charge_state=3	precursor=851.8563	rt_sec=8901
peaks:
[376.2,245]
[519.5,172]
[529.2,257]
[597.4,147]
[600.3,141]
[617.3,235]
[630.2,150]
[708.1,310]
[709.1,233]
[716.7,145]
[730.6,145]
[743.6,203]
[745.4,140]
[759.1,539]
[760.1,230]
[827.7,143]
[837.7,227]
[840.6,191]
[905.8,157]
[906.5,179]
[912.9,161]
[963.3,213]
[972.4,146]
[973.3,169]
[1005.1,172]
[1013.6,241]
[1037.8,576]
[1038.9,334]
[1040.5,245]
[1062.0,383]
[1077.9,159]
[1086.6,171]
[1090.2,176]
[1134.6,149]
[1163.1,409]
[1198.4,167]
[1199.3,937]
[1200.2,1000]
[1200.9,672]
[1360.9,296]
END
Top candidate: (tmt)-GLETLTGALFQRPPLIAAVK(tmt)
Assignment confidence: very strong, 99%
Elemental formula: C113[13C]8H203N27[15N]2O30
Calculated mass: 2552.5460 Da
Matched intensity: 42%
Backbone bonds with an ion: 11 of 19
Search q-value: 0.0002
Precursor neutral mass: 2552.547 Da
Order not fixed by the main ion series: T6-A8, L9-Q11, P13-L15, I16-A18
Fragment assignments:
376.2 → y1
730.6 → y5
1037.8 → y8
519.5 → y8++
597.4 → y9++
906.5 → y15++
1013.6 → y17++
1077.9 → y18++
1134.6 → y19++
529.2 → b3
630.2 → b4
743.6 → b5
972.4 → b8
1360.9 → b11
759.1 → b12++
912.9 → b15++
1040.5 → b18++
617.3 → y4 or b10++
1038.9 → y8 M+1

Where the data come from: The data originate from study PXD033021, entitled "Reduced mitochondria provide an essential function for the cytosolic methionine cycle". The sample derives from Paratrimastix pyriformis. Sample details: material: cells; tmt channels: differential centrifugation subcellular fractions (LOPIT). Digestion: trypsin. MS/MS on Orbitrap Fusion, fragmentation by CID. Fragment masses are of low resolution, good to about 0.5 m/z.